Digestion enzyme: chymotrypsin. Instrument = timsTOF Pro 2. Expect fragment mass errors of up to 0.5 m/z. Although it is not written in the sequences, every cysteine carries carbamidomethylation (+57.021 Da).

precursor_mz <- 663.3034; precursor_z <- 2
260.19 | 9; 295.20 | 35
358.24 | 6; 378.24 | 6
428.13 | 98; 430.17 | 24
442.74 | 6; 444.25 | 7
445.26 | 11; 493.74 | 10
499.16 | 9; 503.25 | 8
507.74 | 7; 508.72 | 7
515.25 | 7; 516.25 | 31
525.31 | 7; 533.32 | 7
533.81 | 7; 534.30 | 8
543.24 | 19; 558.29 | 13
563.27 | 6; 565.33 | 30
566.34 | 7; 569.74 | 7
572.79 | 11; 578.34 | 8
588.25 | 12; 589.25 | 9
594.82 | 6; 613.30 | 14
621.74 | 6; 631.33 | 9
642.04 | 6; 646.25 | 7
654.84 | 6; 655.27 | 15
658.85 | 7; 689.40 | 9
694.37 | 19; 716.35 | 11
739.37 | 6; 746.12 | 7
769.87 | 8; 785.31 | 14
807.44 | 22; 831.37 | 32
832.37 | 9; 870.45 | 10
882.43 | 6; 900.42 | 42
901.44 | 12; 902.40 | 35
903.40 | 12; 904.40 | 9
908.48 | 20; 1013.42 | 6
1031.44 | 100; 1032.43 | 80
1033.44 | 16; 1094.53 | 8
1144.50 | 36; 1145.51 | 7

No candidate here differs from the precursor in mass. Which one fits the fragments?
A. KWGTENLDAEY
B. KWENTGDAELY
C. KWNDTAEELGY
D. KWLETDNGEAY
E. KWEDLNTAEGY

Answer: B
Matches among the b and y ions: 5 for A, 13 for B, 4 for C, 5 for D and 4 for E.

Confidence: 99%
Fragment assignments:
| m/z | ion |
|---|---|
| 295.20 | y2 |
| 882.43 | y8 |
| 444.25 | b3 |
| 558.29 | b4 |
| 716.35 | b6 |
| 831.37 | b7 |
| 902.40 | b8 |
| 1031.44 | b9 |
| 516.25 | b9²⁺ |
| 1144.50 | b10 |
| 572.79 | b10²⁺ |
| 1013.42 | b9-H2O |
| 631.33 | a5 |
| 832.37 | b7 13C |
| 903.40 | b8 13C |
| 1032.43 | b9 13C |
| 1145.51 | b10 13C |